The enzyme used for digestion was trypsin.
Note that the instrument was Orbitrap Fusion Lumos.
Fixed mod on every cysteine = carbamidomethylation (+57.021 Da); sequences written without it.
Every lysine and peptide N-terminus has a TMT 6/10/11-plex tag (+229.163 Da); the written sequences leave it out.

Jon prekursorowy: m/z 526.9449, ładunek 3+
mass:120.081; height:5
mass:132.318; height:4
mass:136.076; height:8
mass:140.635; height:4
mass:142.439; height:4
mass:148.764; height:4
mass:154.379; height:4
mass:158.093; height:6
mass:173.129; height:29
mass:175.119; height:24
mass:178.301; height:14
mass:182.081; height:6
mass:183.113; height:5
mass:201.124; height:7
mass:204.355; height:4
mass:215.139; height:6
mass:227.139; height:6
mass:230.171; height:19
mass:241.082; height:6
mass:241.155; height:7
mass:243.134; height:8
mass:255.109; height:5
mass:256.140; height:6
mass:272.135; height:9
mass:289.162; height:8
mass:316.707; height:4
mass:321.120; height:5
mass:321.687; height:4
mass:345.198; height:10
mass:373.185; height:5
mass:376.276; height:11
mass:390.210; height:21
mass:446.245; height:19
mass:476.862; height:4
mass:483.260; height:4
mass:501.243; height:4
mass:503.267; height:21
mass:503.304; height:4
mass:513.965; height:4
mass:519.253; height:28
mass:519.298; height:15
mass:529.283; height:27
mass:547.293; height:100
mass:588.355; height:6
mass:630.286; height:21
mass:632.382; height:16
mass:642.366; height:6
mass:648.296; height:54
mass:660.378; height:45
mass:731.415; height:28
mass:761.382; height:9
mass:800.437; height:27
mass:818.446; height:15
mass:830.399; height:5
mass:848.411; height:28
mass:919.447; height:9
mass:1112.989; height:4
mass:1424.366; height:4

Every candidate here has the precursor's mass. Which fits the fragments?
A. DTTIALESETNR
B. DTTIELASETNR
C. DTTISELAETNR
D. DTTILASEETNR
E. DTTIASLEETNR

(E)

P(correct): 99%
What each peak is:
mz,ion
175.12,y1
289.16,y2
390.21,y3
519.25,y4
648.30,y5
761.38,y6
848.41,y7
919.45,y8
345.20,b1
446.25,b2
547.29,b3
660.38,b4
731.42,b5
818.45,b6
158.09,y1-NH3
272.14,y2-NH3
373.19,y3-NH3
501.24,y4-H2O
630.29,y5-H2O
830.40,y7-H2O
529.28,b3-H2O
642.37,b4-H2O
800.44,b6-H2O
519.30,a3
632.38,a4
173.13,int SL-CO
183.11,int SL-H2O
201.12,int SL
215.14,int TI
243.13,int LE
230.17,cleaved tag